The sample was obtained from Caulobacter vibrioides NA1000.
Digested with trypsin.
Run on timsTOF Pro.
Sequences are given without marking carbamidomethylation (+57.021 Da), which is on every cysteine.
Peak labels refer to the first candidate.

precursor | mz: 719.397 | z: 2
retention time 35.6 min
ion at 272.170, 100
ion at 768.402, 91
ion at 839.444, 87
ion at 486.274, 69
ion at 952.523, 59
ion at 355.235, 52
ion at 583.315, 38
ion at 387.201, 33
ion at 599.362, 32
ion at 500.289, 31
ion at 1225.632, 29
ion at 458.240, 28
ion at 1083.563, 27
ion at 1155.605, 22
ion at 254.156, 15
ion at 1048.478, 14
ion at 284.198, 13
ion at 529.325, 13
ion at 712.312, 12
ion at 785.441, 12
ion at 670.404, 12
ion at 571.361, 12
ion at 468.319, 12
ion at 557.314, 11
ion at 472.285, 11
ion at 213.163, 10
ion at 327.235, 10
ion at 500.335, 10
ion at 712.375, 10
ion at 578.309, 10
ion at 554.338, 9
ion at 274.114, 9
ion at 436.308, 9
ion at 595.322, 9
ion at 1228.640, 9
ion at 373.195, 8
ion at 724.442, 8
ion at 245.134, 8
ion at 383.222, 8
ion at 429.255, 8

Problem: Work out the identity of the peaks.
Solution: 272.170 (y2+) | 387.201 (y3+) | 583.315 (y5+) | 768.402 (y7+) | 839.444 (y8+) | 1083.563 (y10+) | 1225.632 (y12+) | 213.163 (b2+) | 284.198 (b3+) | 355.235 (b4+) | 486.274 (b5+) | 599.362 (b6+) | 670.404 (b7+) | 952.523 (b10+) | 571.361 (a6+) | 245.134 (int. ML)

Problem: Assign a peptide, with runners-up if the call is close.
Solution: IVAAMLAGQPVDPR 0.99

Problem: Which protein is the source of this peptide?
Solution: Cytochrome c domain membrane protein (CCNA_02690, A0A0H3C9R9), residues 201 to 214.

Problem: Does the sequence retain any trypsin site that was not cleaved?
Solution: It has none.

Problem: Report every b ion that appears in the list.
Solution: b2, b3, b4, b5, b6, b7 and b10.